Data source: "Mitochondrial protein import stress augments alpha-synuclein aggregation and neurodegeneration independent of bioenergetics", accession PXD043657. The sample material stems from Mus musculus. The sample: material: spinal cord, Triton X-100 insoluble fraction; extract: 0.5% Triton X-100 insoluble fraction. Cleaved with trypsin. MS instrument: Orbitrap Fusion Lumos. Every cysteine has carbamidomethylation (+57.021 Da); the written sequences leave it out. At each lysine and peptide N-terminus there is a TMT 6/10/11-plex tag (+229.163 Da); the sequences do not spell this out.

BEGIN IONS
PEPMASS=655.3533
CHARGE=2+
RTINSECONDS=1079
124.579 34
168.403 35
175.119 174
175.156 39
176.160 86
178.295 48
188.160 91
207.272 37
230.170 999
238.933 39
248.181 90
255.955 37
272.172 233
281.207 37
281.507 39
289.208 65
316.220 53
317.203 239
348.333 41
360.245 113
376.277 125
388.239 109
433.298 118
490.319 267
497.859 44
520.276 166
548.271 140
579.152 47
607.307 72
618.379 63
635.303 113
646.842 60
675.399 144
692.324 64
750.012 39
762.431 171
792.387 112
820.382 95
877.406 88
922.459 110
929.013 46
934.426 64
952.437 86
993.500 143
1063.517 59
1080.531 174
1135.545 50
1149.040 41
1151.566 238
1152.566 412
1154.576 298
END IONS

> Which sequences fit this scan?
SACSGQGGK
Confidence in the match: confident
Alternative assignments: none close

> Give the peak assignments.
376.277: y1, 433.298: y2, 490.319: y3, 618.379: y4, 675.399: y5, 762.431: y6, 922.459: y7, 993.500: y8, 317.203: b1, 388.239: b2, 548.271: b3, 635.303: b4, 692.324: b5, 820.382: b6, 877.406: b7, 934.426: b8, 289.208: a1, 360.245: a2, 520.276: a3, 607.307: a4, 792.387: a6, 646.842: precursor-NH3++, 230.170: intact tag